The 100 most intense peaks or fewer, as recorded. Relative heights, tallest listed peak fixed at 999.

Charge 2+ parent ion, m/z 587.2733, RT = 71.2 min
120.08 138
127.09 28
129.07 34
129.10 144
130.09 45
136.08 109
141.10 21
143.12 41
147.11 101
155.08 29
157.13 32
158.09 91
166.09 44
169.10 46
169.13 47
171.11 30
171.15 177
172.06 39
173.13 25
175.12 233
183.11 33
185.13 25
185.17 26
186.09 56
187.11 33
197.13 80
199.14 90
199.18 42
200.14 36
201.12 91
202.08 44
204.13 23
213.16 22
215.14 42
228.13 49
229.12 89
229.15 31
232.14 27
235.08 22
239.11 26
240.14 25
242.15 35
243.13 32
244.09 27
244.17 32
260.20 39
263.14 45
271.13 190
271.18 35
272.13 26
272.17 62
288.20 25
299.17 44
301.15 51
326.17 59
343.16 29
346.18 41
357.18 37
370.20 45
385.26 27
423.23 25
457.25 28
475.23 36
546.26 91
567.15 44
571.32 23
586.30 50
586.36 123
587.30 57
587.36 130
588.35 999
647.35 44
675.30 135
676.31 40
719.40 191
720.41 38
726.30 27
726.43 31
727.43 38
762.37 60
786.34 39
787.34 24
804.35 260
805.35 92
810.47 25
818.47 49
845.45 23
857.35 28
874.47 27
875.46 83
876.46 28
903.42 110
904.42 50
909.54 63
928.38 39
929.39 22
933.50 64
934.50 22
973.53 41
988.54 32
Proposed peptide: [Acetyl]-EVVEEAENGR
Certainty: 0.90
Next best: none
Mods: acetylation on the N-terminus
Chemical formula: C47H76N14O21
Calculated mass: 1172.5309 Da
Share of listed intensity explained: 24%
Backbone bonds with an ion: 9 of 9
From protein: Prothymosin alpha (PTMA, P06454)
Protein positions: 22-31
Species: Homo sapiens
Measured neutral mass: 1172.532 Da
Peak labels: 175.12 [y(1) +R] | 232.14 [y(2) +G] | 346.18 [y(3) +N] | 475.23 [y(4) +E] | 546.26 [y(5) +A] | 675.30 [y(6) +E] | 804.35 [y(7) +E] | 903.42 [y(8) +V] | 172.06 [b(1) +[Acetyl]-E] | 271.13 [b(2) +V] | 370.20 [b(3) +V] | 158.09 [y(1)-NH3] | 786.34 [y(7)-H2O] | 243.13 [a(2)] | 272.13 [b(2)+i] | 676.31 [y(6)+i] | 787.34 [y(7)-H2O+i] | 805.35 [y(7)+i] | 904.42 [y(8)+i]

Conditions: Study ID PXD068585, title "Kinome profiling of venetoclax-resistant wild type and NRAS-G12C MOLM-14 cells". The sample was prepared from Homo sapiens. Recorded for this sample: strain: MOLM-14; material: cells; genotype: NRAS G12C; extract: multiplexed kinase inhibitor bead enrichment. Proteins were subjected to digestion with trypsin. Instrument: Q Exactive HF; fragmentation: HCD.